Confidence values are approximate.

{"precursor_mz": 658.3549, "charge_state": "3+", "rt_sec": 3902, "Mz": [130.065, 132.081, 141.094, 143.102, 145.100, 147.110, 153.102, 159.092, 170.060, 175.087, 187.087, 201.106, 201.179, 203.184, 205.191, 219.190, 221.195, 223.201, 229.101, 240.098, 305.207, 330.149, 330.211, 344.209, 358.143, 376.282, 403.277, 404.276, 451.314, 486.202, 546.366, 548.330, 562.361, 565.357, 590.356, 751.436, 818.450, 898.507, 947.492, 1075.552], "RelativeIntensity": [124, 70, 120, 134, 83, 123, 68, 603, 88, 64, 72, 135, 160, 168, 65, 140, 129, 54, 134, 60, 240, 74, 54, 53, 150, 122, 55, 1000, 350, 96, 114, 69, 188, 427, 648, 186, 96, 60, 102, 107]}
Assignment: (+304.21)-VWPMEQFWNK(+304.21) - 0.99
Elemental formula: C80[13C]14H137N21[15N]2O21S | Matched intensity: 66% | Cleavages seen: 8 of 9 | Stretches of unproven order: P3-M4
Marked peaks: 159.092 Imm-W | 201.106 int. PM-CO | 229.101 int. PM | 358.143 int. PME | 376.282 a1 | 404.276 b1 | 451.314 y1 | 486.202 int. PMEQ | 548.330 y2-NH3 | 562.361 a2 | 565.357 y2 | 590.356 b2 | 751.436 y3 | 818.450 b4 | 898.507 y4 | 947.492 b5 | 1075.552 b6

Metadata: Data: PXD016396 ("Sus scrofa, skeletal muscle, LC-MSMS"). This one is from Sus scrofa domesticus. Recorded for this sample: run type: fraction series; strain: Duroc x Landrace x Large White crossbred; material: longissimus dorsi skeletal muscle; multiplexed diets: control (1.31% lysine), lysine deficiency (0.83% lysine), lysine rescue, pooled reference; fraction: 10. Proteins were proteolysed with trypsin. The spectra come from Orbitrap Fusion, and fragmentation was by HCD.